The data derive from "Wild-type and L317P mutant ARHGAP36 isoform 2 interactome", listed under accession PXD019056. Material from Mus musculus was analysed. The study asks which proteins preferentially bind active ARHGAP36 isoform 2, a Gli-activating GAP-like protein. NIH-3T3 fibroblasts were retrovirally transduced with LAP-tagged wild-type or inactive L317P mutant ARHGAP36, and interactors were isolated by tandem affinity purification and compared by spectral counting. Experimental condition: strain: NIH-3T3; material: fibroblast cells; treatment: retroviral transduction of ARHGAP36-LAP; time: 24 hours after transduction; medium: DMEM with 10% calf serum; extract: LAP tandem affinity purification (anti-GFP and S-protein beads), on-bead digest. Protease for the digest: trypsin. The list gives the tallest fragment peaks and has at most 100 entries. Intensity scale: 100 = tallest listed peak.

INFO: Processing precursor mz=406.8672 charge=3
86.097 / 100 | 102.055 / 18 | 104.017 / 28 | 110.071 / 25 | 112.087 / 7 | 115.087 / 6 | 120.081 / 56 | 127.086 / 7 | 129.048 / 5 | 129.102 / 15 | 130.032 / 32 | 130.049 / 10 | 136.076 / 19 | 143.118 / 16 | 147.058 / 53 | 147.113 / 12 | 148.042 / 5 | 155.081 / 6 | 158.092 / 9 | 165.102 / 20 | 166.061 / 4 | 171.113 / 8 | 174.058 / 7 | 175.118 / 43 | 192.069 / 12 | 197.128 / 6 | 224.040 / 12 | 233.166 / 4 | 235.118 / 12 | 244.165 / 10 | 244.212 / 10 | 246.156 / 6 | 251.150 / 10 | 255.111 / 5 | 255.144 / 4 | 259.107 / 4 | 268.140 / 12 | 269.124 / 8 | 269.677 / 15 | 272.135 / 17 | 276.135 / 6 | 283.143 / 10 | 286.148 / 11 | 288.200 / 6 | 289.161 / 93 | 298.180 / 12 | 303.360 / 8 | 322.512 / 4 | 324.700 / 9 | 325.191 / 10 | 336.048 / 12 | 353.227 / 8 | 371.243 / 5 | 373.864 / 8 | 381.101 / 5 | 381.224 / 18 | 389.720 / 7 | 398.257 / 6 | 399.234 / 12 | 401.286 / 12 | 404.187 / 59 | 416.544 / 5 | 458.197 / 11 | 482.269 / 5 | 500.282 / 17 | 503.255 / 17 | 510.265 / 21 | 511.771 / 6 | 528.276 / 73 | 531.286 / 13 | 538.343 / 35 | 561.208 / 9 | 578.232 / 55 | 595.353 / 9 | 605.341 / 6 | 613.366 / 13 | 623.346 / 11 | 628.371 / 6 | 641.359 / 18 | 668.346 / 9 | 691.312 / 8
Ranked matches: {"ERLELC(+71.04)DNR": "99%"}
Precursor mass error: -2.0 ppm
Bonds covered: 7 of 8
Source protein: Cytochrome b-c1 complex subunit 6, mitochondrial (Uqcrh, P99028)
Residues: 46-54
Precursor neutral mass: 1217.580 Da
Ions assigned: imm. L/I (86.097) | a1 (102.055) | imm. R-NH3 (112.087) | y1-NH3 (158.092) | y1 (175.118) | b2-H2O (268.140) | b2-NH3 (269.124) | y2-NH3 (272.135) | b2 (286.148) | y2 (289.161) | a3 (371.243) | b3-H2O (381.224) | b3 (399.234) | y3 (404.187) | a4 (500.282) | b4-H2O (510.265) | b4 (528.276) | y4-NH3 (561.208) | y4 (578.232) | a5 (613.366) | b5-H2O (623.346) | b5 (641.359) | y5 (691.312)